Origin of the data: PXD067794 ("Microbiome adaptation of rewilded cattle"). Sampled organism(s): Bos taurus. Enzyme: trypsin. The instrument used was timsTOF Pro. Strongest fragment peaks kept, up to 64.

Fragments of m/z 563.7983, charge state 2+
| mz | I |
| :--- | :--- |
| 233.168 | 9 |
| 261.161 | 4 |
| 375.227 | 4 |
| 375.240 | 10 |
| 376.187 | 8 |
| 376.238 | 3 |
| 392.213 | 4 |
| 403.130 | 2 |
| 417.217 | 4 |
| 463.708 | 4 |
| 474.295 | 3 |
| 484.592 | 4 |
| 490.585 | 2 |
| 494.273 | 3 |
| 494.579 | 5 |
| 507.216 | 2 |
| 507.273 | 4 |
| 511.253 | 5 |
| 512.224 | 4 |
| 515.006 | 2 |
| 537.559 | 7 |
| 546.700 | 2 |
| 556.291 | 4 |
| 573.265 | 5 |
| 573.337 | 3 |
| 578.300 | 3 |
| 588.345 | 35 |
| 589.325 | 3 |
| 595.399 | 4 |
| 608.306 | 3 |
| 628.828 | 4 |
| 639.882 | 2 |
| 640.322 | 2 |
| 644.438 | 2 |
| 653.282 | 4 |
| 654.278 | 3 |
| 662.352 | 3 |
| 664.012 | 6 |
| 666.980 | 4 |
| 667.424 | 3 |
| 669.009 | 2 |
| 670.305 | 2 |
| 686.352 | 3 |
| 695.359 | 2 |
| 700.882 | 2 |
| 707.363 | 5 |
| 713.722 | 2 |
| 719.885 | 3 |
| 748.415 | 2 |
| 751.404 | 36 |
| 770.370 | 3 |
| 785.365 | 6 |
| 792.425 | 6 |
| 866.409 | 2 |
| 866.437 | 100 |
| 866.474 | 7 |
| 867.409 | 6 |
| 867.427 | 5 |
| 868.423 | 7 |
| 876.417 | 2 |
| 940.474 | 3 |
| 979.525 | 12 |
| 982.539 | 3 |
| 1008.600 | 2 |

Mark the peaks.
[(375.240, "y(3) +SIR"), (474.295, "y(4) +V"), (588.345, "y(5) +N"), (751.404, "y(6) +Y"), (866.437, "y(7) +N[Deamidated]"), (979.525, "y(8) +L"), (261.161, "b(2) +FL"), (376.187, "b(3) +N[Deamidated]"), (653.282, "b(5) +YN"), (233.168, "a(2)")]

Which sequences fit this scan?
{"FLN[Deamidated]YNVSIR": "99%"}

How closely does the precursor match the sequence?
We calculate m/z 563.7982, so the error is +0.2 ppm.

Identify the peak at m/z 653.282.
You are looking at b(5) at m/z 653.282, which corresponds to the first 5 residues (FLNYN), charge 1+.